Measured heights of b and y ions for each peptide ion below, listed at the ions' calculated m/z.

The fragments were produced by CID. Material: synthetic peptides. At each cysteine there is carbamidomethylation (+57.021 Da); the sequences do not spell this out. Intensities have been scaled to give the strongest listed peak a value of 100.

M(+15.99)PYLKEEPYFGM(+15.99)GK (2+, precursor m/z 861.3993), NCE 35
245.095: 3 b2
351.170: 5 y3
408.159: 31 b3
408.191: 31 y4
408.191: 31 y7²⁺
454.215: 1 b7²⁺
521.243: 23 b4
537.234: 3 y9²⁺
555.260: 14 y5
584.273: 2 b9²⁺
601.282: 11 y10²⁺
649.338: 12 b5
657.807: 13 b10²⁺
657.824: 13 y11²⁺
686.318: 5 b11²⁺
718.323: 6 y6
739.355: 99 y12²⁺
759.836: 3 b12²⁺
778.380: 13 b6
787.882: 10 y13²⁺
788.347: 31 b13²⁺
815.376: 100 y7
907.423: 48 b7
944.418: 32 y8
1004.476: 2 b8
1073.461: 66 y9
1167.539: 11 b9
1201.556: 53 y10
1314.608: 45 b10
1314.640: 45 y11
1371.629: 3 b11
1477.703: 10 y12
1518.664: 4 b12
1574.756: 1 y13
1575.686: 2 b13

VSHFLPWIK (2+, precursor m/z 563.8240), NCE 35
187.108: 1 b2
236.121: 1 b4²⁺
260.197: 2 y2
272.168: 1 y4²⁺
324.167: 6 b3
402.244: 1 y6²⁺
434.229: 1 b7²⁺
446.276: 1 y3
470.774: 100 y7²⁺
471.235: 100 b4
490.771: 1 b8²⁺
514.290: 22 y8²⁺
543.329: 20 y4
584.319: 9 b5
656.413: 14 y5
681.372: 2 b6
803.481: 27 y6
867.451: 4 b7
940.540: 3 y7
980.535: 6 b8
1027.572: 1 y8

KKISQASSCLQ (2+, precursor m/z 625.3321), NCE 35
257.197: 4 b2
260.160: 27 y2
293.190: 1 b5²⁺
370.281: 3 b3
372.224: 4 b7²⁺
420.191: 3 y3
457.313: 4 b4
495.755: 27 b9²⁺
507.223: 9 y4
552.298: 96 b10²⁺
561.285: 41 y10²⁺
585.372: 22 b5
594.255: 52 y5
656.409: 6 b6
665.292: 9 y6
743.441: 8 b7
793.351: 4 y7
830.473: 4 b8
880.383: 19 y8
990.504: 41 b9
993.467: 13 y9
1103.588: 100 b10
1121.562: 10 y10

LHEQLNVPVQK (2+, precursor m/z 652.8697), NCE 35
251.150: 43 b2
275.171: 9 y2
311.171: 2 b5²⁺
368.193: 1 b6²⁺
374.240: 13 y3
380.193: 19 b3
399.248: 1 y7²⁺
417.727: 2 b7²⁺
463.277: 4 y8²⁺
466.253: 5 b8²⁺
471.293: 100 y4
508.251: 11 b4
515.788: 5 b9²⁺
570.361: 14 y5
579.817: 13 b10²⁺
596.328: 40 y10²⁺
621.336: 62 b5
684.404: 18 y6
735.378: 12 b6
797.488: 20 y7
834.447: 94 b7
925.547: 33 y8
931.500: 6 b8
1030.568: 12 b9
1054.589: 83 y9
1158.627: 19 b10

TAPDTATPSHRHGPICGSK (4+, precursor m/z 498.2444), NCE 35
146.087: 1 y3²⁺
147.113: 1 y1
173.092: 3 b2
226.102: 1 y4²⁺
234.145: 1 y2
270.145: 1 b3
282.644: 1 y5²⁺
285.810: 1 y8³⁺
291.166: 1 y3
331.171: 1 y6²⁺
337.843: 1 y9³⁺
359.681: 1 y7²⁺
379.188: 1 b11³⁺
383.530: 1 y10³⁺
385.172: 1 b4
412.540: 1 y11³⁺
424.874: 1 b12³⁺
428.211: 1 y8²⁺
443.881: 1 b13³⁺
444.891: 1 y12³⁺
451.197: 5 y4
476.232: 1 b14³⁺
478.574: 1 y13³⁺
486.219: 2 b5
506.261: 1 y9²⁺
513.927: 1 b15³⁺
535.935: 1 y15³⁺
557.257: 1 b6
564.281: 1 y5
574.791: 1 y10²⁺
586.278: 1 b17³⁺
606.629: 100 y17³⁺
615.288: 1 b18³⁺
618.307: 1 y11²⁺
630.308: 1 y18³⁺
636.808: 1 b12²⁺
658.304: 1 b7
661.334: 1 y6
665.318: 1 b13²⁺
666.833: 1 y12²⁺
713.845: 1 b14²⁺
717.357: 1 y13²⁺
718.355: 1 y7
752.875: 1 y14²⁺
770.387: 1 b15²⁺
803.399: 1 y15²⁺
850.402: 1 b16²⁺
855.414: 1 y8
860.913: 1 y16²⁺
878.913: 1 b17²⁺

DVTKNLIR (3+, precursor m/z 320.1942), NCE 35
144.605: 1 y2²⁺
175.119: 2 y1
201.147: 1 y3²⁺
215.103: 14 b2
258.169: 1 y4²⁺
279.648: 1 b5²⁺
288.203: 7 y2
322.216: 1 y5²⁺
336.190: 1 b6²⁺
372.740: 100 y6²⁺
392.732: 1 b7²⁺
401.287: 2 y3
422.274: 1 y7²⁺
444.245: 1 b4
515.330: 2 y4
558.288: 1 b5
643.425: 1 y5
671.372: 1 b6

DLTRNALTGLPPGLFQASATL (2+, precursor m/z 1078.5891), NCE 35
304.187: 1 y3
330.166: 1 b3
391.219: 1 y4
462.256: 1 y5
486.267: 1 b4
528.296: 1 b10²⁺
590.314: 1 y6
600.310: 1 b5
625.349: 1 b12²⁺
671.347: 1 b6
710.401: 1 b14²⁺
737.383: 1 y7
783.936: 1 b15²⁺
784.431: 5 b7
847.965: 1 b16²⁺
850.467: 1 y8
883.483: 2 b17²⁺
885.479: 5 b8
907.488: 1 y9
914.010: 1 y18²⁺
926.999: 1 b18²⁺
942.500: 2 b9
964.534: 1 y19²⁺
1004.541: 6 y10
1021.076: 1 y20²⁺
1055.584: 100 b10
1101.594: 93 y11
1152.637: 3 b11
1214.678: 1 y12
1249.690: 1 b12
1271.699: 4 y13
1306.711: 1 b13
1372.747: 3 y14
1419.795: 2 b14
1485.831: 1 y15
1556.868: 1 y16
1566.864: 1 b15
1670.911: 1 y17
1694.922: 1 b16
1765.960: 1 b17
1852.992: 1 b18
1924.029: 1 b19

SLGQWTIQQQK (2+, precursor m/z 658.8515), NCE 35
201.123: 8 b2
258.145: 9 b3
275.171: 11 y2
322.690: 1 y5²⁺
373.214: 2 y6²⁺
386.203: 37 b4
403.230: 27 y3
466.253: 11 y7²⁺
530.283: 16 y8²⁺
531.289: 86 y4
558.793: 88 y9²⁺
572.283: 31 b5
615.336: 7 y10²⁺
644.373: 43 y5
673.330: 8 b6
745.420: 96 y6
786.414: 20 b7
914.473: 33 b8
931.500: 100 y7
1042.532: 15 b9
1059.558: 3 y8
1116.580: 28 y9
1170.590: 27 b10
1229.664: 1 y10

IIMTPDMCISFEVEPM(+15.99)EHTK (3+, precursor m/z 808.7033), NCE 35
227.175: 1 b2
248.160: 1 y2
331.152: 1 y5²⁺
358.216: 1 b3
379.679: 1 y6²⁺
385.219: 1 y3
444.200: 1 y7²⁺
459.264: 3 b4
493.734: 1 y8²⁺
514.262: 1 y4
556.316: 1 b5
558.255: 1 y9²⁺
631.790: 1 y10²⁺
661.297: 1 y5
671.343: 1 b6
675.306: 1 y11²⁺
758.350: 3 y6
802.384: 1 b7
811.863: 1 y13²⁺
877.383: 1 y14²⁺
887.393: 1 y7
934.897: 1 y15²⁺
962.414: 1 b8
983.423: 52 y16²⁺
986.461: 1 y8
1033.947: 27 y17²⁺
1075.498: 1 b9
1088.975: 1 b18²⁺
1099.467: 100 y18²⁺
1115.504: 1 y9
1139.499: 1 b19²⁺
1156.009: 2 y19²⁺
1162.531: 1 b10
1262.572: 1 y10
1309.599: 1 b11
1349.604: 1 y11
1438.641: 1 b12
1462.688: 1 y12
1537.710: 1 b13
1622.719: 1 y13
1666.753: 1 b14
1753.759: 1 y14

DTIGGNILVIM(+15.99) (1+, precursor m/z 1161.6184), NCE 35
444.209: 2 b5
491.290: 1 y4
558.252: 7 b6
604.374: 2 y5
671.336: 13 b7
718.417: 4 y6
784.420: 17 b8
832.460: 6 y8
883.488: 95 b9
945.544: 3 y9
996.572: 100 b10

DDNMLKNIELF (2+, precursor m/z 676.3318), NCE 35
231.061: 1 b2
279.170: 8 y2
345.104: 1 b3
359.165: 1 b6²⁺
382.221: 1 y6²⁺
408.213: 2 y3
416.187: 1 b7²⁺
472.729: 4 b8²⁺
476.145: 3 b4
504.283: 1 y8²⁺
521.297: 2 y4
537.250: 14 b9²⁺
561.305: 3 y9²⁺
589.229: 6 b5
593.792: 100 b10²⁺
618.818: 5 y10²⁺
635.340: 4 y5
717.324: 2 b6
763.435: 6 y6
831.367: 3 b7
876.519: 4 y7
944.451: 14 b8
1007.559: 1 y8
1073.493: 28 b9
1121.602: 1 y9
1186.577: 10 b10
1236.629: 1 y10

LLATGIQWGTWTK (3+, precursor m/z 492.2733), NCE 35
147.113: 6 y1
217.624: 1 y3²⁺
227.175: 13 b2
248.160: 7 y2
268.147: 3 y4²⁺
296.658: 7 y5²⁺
298.213: 3 b3
389.698: 47 y6²⁺
399.260: 3 b4
434.240: 16 y3
453.727: 37 y7²⁺
456.282: 27 b5
510.269: 9 y8²⁺
535.287: 15 y4
538.780: 3 y9²⁺
569.366: 22 b6
589.304: 2 y10²⁺
592.309: 60 y5
624.822: 12 y11²⁺
681.364: 9 y12²⁺
697.424: 12 b7
778.388: 100 y6
883.504: 3 b8
906.447: 2 y7
940.525: 1 b9
1076.552: 1 y9

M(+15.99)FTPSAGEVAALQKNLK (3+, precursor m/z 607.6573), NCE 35
260.197: 1 y2
295.111: 17 b2
372.242: 1 y6²⁺
374.240: 1 y3
396.159: 10 b3
407.761: 1 y7²⁺
443.279: 2 y8²⁺
492.814: 2 y9²⁺
493.212: 2 b4
502.335: 1 y4
557.335: 1 y10²⁺
585.846: 3 y11²⁺
621.364: 2 y12²⁺
630.393: 1 y5
651.281: 1 b6
664.880: 3 y13²⁺
708.302: 1 b7
713.407: 100 y14²⁺
724.366: 1 b14²⁺
743.477: 1 y6
763.930: 53 y15²⁺
781.388: 1 b15²⁺
814.515: 1 y7
837.465: 8 y16²⁺
837.930: 8 b16²⁺
885.552: 1 y8
936.413: 1 b9
984.620: 1 y9
1007.450: 1 b10
1078.487: 1 b11
1170.684: 1 y11
1191.571: 1 b12
1241.721: 1 y12
1319.630: 1 b13